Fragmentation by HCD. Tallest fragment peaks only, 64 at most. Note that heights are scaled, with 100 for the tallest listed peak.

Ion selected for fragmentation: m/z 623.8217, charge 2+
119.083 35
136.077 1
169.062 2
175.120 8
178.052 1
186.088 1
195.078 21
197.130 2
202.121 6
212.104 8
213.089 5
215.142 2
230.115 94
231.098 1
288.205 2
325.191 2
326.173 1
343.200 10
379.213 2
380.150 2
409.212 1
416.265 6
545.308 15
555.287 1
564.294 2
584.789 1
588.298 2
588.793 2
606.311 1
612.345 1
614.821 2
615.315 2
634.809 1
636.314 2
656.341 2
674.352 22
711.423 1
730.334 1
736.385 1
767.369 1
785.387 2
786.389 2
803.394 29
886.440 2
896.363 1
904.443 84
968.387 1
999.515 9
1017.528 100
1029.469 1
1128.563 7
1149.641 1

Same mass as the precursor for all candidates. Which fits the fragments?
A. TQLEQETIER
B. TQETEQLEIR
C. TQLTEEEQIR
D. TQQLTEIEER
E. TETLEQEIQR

C; TQLTEEEQIR.

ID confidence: 0.99
Explained peaks: y1 175.120; int LT-H2O 197.130; a2 202.121; b2-H2O 212.104; b2-NH3 213.089; int LT 215.142; b2 230.115; int TE 231.098; y2 288.205; b3-H2O 325.191; b3-NH3 326.173; b3 343.200; y3 416.265; y4 545.308; y9-H2O++ 564.294; precursor-H2O++ 614.821; y5-H2O 656.341; y5 674.352; y6-H2O 785.387; y6 803.394; y7-H2O 886.440; y7 904.443; y8-H2O 999.515; y8 1017.528; y9-NH3 1128.563